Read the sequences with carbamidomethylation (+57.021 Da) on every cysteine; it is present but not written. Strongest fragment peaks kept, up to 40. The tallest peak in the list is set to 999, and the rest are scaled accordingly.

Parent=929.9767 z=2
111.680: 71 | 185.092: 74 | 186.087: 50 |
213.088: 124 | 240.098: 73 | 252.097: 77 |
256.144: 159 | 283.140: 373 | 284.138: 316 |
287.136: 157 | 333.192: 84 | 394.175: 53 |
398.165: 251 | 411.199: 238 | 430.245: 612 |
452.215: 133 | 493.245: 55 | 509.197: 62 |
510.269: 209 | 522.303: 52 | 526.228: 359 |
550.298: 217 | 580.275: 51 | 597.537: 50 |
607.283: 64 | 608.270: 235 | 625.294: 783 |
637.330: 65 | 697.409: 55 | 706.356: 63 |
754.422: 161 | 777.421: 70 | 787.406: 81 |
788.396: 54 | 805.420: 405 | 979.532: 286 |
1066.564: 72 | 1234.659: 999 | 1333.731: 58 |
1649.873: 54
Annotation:
| m/z | ion |
|---|---|
| 185.092 | a2 |
| 186.087 | int. GQ |
| 213.088 | b2 |
| 252.097 | b3-H2O |
| 256.144 | int. PW-CO |
| 283.140 | int. PGQ |
| 284.138 | int. PW |
| 333.192 | y2 |
| 398.165 | b4 |
| 411.199 | int. PGQQ |
| 430.245 | y3 |
| 509.197 | b5-NH3 |
| 510.269 | int. PGQQV |
| 526.228 | b5 |
| 550.298 | int. PQGPAV |
| 607.283 | b6-H2O |
| 608.270 | b6-NH3 |
| 625.294 | b6 |
| 697.409 | y6 |
| 754.422 | y7 |
| 979.532 | y9 |
| 1066.564 | y10 |
| 1234.659 | y12 |
| 1333.731 | y13 |
What it could be: {"DPGQQVPASPQGPAVPWK": 0.99}
PTMs: none
Chemical formula: C84H127N23O25
Calculated mass: 1857.9373 Da
Bond coverage: 10 of 17
Protein match: Zinc finger protein 397 (ZNF397, Q8NF99)
Species: Homo sapiens
Observed mass: 1857.939 Da
Residues whose order the peaks leave open: D1-P2, G3-Q4, P7-A8, P10-Q11, P13-V15, W17-K18

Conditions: The sample derives from Homo sapiens. Fragmentation = HCD.